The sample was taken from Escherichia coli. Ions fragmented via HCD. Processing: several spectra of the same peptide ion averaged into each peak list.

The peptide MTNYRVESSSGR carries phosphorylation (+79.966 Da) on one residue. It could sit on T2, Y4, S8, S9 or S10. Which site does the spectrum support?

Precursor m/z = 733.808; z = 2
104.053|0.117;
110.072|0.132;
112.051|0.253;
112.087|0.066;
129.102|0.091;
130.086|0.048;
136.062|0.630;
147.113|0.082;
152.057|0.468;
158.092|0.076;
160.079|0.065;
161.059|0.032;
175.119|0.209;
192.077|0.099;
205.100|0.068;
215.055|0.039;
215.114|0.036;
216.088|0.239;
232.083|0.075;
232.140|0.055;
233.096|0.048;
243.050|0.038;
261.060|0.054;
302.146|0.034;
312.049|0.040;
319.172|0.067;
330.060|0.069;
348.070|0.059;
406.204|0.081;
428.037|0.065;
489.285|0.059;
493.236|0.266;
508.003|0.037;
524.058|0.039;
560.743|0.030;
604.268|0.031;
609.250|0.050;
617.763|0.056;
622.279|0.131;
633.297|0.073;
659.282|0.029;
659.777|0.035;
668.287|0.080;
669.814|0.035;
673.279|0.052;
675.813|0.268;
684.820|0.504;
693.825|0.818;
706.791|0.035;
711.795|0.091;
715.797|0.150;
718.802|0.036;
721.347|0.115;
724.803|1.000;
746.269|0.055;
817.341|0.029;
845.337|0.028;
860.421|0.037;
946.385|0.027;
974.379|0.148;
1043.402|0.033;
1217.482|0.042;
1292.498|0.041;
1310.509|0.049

Site: Y4. Peptide: MTNY[+79.9663]RVESSSGR. Y4, not T2, is consistent with b2 at 233.096, y9++ at 560.743 and y10++ at 617.763. The assignment to Y4 agrees with y5 at 493.236, y6 at 622.279 and b7 at 974.379, while the assignment to S8 does not. Localization to Y4 is in line with y5 at 493.236, y6 at 622.279 and b7 at 974.379; localization to S9 is not.

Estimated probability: 0.99
Peak annotations:
- 104.053: Imm-M
- 112.087: Imm-R-NH3
- 158.092: y1-NH3
- 175.119: y1
- 205.100: a2
- 215.114: y2-NH3
- 232.140: y2
- 233.096: b2
- 302.146: y3-NH3
- 319.172: y3
- 406.204: y4
- 493.236: y5
- 560.743: y9++
- 604.268: y6-H2O
- 617.763: y10++
- 622.279: y6
- 659.282: y11-H2O++
- 659.777: y11-NH3++
- 668.287: y11++
- 684.820: prec-H3PO4++
- 721.347: y7
- 724.803: prec-H2O++
- 746.269: b5
- 817.341: a6
- 845.337: b6
- 860.421: y8-NH3
- 946.385: a7
- 974.379: b7
- 1043.402: b8-H2O
- 1292.498: b11